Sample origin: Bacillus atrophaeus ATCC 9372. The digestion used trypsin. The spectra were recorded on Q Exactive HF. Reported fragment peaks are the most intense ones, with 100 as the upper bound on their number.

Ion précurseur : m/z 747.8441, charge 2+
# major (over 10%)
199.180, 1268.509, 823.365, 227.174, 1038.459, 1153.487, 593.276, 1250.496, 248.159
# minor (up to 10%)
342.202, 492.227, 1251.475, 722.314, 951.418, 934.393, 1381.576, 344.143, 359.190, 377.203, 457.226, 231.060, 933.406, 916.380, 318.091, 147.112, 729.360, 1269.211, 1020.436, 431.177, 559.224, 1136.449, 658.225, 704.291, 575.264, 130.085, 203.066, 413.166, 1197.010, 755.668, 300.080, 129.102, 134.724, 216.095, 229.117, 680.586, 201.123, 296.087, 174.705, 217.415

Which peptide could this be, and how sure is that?
1) LLDDSQTETDETK	0.99

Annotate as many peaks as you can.
y1 147.11 | y2 248.16 | y3 377.20 | y4 492.23 | y5 593.28 | y6 722.31 | y7 823.37 | y8 951.42 | y9 1038.46 | y10 1153.49 | y11 1268.51 | y12 1381.58 | b2 227.17 | b3 342.20 | b4 457.23 | y1-H2O 129.10 | y1-NH3 130.09 | y3-H2O 359.19 | y5-H2O 575.26 | y8-H2O 933.41 | y8-NH3 934.39 | y9-H2O 1020.44 | y10-NH3 1136.45 | y11-H2O 1250.50 | y11-NH3 1251.48 | a2 199.18 | internal LD-CO 201.12 | internal DS 203.07 | internal SQ 216.10 | internal LD 229.12 | internal DD 231.06 | internal DDS-H2O 300.08 | internal DDS 318.09 | internal LDD 344.14 | internal LDDS 431.18

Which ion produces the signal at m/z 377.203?
At m/z 377.203 the ion is y3, which denotes the last 3 residues (ETK), charge 1+.

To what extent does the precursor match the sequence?
That is an error of +0.2 ppm, since the calculated m/z is 747.8439.